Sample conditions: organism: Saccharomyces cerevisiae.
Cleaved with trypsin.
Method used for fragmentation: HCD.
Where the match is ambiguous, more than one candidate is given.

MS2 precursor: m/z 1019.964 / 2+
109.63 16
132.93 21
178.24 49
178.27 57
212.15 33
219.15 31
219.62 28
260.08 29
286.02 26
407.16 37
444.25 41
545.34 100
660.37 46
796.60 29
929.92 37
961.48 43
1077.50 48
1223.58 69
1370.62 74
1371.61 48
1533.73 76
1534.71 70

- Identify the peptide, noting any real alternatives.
  SDGFVYFFDWDN[+0.9840]GTLVR, confident, 99%

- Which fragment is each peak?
  260.08 = b3 | 407.16 = b4 | 545.34 = y5 | 660.37 = y6 | 961.48 = y8 | 1223.58 = y10 | 1370.62 = y11 | 1533.73 = y12